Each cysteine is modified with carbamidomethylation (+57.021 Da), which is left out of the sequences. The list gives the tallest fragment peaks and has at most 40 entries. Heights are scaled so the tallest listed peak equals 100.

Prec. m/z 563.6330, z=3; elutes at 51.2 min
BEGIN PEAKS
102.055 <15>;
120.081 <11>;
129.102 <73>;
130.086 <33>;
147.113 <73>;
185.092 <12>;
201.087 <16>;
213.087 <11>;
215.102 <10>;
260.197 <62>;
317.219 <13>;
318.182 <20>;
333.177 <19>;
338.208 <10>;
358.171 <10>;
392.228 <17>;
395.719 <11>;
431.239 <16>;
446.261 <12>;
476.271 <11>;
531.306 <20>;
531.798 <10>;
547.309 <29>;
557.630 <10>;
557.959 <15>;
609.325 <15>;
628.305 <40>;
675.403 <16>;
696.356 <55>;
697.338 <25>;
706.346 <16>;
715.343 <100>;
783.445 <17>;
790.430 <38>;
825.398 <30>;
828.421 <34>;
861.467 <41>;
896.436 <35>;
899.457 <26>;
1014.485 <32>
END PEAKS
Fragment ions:
- imm E, 102.055
- y1-H2O, 129.102
- y1-NH3, 130.086
- y1, 147.113
- internal VD, 215.102
- y2, 260.197
- y6²⁺, 338.208
- b6²⁺, 358.171
- y7²⁺, 395.719
- y8²⁺, 431.239
- y4, 476.271
- y5, 547.309
- prec-H2O³⁺, 557.630
- prec-NH3³⁺, 557.959
- b5, 628.305
- y6, 675.403
- b13-H2O²⁺, 706.346
- b6, 715.343
- y7, 790.430
- b7, 828.421
- y8, 861.467
- b8, 899.457
- b9, 1014.485
Best match: QREVDSLADKASEIK
Estimated confidence: confident, 99%
Competing matches: nothing close
Chemical formula: C70H121N21O27 | Backbone bonds with an ion: 9 of 14 | Observed mass: 1687.877 Da | Order not fixed by the main ion series: Q1-D5, S12-E13
Likely interfering peptide: ETAESYLGEK/2 at m/z 563.77, with y3 333.177, y4 446.261, y5 609.325, y6 696.356, y7 825.398, y8 896.436

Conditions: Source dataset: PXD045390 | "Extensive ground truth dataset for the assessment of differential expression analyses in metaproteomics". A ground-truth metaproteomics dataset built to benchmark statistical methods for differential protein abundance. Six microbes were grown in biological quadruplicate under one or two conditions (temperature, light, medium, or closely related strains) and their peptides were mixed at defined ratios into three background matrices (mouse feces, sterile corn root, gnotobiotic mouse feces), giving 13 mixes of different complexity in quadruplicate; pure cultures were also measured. Proteolysis: trypsin. Run on Orbitrap Exploris 480, fragmented with HCD.